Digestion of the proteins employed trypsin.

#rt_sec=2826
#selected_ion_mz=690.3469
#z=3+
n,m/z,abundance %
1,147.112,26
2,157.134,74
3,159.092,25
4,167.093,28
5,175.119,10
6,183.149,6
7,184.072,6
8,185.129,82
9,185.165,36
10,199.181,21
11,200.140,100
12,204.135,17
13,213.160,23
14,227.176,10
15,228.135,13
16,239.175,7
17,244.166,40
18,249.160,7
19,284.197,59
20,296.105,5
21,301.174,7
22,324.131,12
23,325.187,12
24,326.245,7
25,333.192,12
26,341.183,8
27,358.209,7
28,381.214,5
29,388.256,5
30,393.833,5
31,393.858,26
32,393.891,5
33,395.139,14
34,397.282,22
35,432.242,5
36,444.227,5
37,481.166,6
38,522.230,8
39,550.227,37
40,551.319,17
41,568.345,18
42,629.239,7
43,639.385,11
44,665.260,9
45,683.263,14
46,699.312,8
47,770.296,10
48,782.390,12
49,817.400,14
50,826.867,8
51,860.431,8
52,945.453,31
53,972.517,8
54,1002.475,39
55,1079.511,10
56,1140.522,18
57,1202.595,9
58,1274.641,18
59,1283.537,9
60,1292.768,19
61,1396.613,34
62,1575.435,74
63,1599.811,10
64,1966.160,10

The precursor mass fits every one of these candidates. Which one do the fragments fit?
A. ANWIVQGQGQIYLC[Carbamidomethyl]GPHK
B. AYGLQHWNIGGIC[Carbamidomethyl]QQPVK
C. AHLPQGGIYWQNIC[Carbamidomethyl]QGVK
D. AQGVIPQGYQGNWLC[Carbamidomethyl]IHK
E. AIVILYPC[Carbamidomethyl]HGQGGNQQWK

Pick E, AIVILYPC[Carbamidomethyl]HGQGGNQQWK. Matches among the b and y ions: 1 for A, 1 for B, 1 for C, 1 for D and 9 for E.

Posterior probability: 90%
Fragment assignments: 147.112 [y1], 333.192 [y2], 817.400 [y7], 945.453 [y8], 1002.475 [y9], 1396.613 [y12], 185.129 [b2], 284.197 [b3], 397.282 [b4], 444.227 [y3-NH3], 157.134 [a2], 326.245 [internal-IVI], 159.092 [imm(W)]
Further peaks fit a co-eluting peptide: EDHSDVSNQLYAC[Carbamidomethyl]YAIGK, charge 3, m/z 690.65; its peaks: 204.135 [y2], 388.256 [y4], 551.319 [y5], 683.263 [b6], 770.296 [b7], 782.390 [y7]